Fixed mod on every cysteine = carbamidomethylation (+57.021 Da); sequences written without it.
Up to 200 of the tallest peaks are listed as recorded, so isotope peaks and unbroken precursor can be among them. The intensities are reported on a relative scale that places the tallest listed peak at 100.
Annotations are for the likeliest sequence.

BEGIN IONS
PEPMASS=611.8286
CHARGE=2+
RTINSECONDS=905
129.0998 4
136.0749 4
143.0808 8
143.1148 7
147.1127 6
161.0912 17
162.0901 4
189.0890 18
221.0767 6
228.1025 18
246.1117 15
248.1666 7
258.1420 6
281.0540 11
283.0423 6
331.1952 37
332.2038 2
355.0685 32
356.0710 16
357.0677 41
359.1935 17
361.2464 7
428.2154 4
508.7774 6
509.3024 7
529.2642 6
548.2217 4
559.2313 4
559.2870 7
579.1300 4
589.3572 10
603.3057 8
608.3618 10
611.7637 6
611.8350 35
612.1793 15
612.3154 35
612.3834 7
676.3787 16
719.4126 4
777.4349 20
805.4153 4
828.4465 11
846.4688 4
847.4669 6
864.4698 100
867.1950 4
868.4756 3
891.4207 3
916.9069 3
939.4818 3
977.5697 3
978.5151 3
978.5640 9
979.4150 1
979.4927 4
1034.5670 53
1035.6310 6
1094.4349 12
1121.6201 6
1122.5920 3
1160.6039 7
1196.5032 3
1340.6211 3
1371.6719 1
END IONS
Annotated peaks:
* 147.1127 = y1
* 161.0912 = a2
* 189.0890 = b2
* 228.1025 = b3-18
* 246.1117 = b3
* 359.1935 = b4
* 361.2464 = y3
* 428.2154 = b5-18
* 508.7774 = y10-18^2
* 529.2642 = b6-18
* 589.3572 = y5
* 603.3057 = precursor-17^2
* 611.8350 = precursor^2
* 676.3787 = y6
* 777.4349 = y7
* 846.4688 = y8-18
* 864.4698 = y8
* 977.5697 = y9
* 1034.5670 = y10
* 1121.6201 = y11
Top candidate: TSGISTSDIITK [firm]
Chemical formula: C51H91N13O21
Monoisotopic mass: 1221.6452 Da
Precursor error: -2.1 ppm
Intensity explained: 49%
Backbone bonds with an ion: 9 of 11
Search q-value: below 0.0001

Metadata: Sample details: organism: Schwanniomyces etchellsii; strain: CECT 11406; material: yeast cells. Digestion protease: trypsin. Data acquired on TripleTOF 6600+.